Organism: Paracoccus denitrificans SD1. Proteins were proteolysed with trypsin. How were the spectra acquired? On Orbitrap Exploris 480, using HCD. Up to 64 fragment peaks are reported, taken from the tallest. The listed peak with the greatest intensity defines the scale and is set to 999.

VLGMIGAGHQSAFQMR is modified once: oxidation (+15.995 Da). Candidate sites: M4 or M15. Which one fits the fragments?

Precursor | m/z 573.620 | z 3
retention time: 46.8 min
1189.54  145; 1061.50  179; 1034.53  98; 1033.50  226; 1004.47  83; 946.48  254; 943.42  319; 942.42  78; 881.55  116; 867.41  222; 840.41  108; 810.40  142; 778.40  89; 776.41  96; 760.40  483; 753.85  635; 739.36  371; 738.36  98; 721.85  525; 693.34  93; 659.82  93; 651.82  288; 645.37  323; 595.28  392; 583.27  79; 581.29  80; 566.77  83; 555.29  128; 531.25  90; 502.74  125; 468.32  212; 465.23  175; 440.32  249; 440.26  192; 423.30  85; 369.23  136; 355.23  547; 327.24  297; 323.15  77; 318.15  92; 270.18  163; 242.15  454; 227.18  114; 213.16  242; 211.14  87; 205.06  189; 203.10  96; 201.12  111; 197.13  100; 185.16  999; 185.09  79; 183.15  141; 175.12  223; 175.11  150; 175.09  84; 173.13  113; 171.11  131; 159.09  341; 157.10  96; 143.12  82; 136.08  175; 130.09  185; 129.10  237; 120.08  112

It is on M4, making the peptide VLGM[Oxidation]IGAGHQSAFQMR. y11++ at 595.28, y12++ at 651.82 and y6 at 739.36 can be explained by M4 but not by M15.

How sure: firm, 99%
Fragment matches: imm(F) (120.08), y1 (175.12), a2 (185.16), b2 (213.16), int. IGA (242.15), b3 (270.18), y5-NH3++ (318.15), int. GHQ (323.15), y8++ (502.74), y9++ (531.25), y10++ (566.77), y4 (581.29), y11++ (595.28), y12++ (651.82), y14-CH4SO++ (721.85), y6 (739.36), y14++ (753.85), y15-CH4SO++ (778.40), y15++ (810.40), y7 (867.41), y8 (1004.47), y9 (1061.50)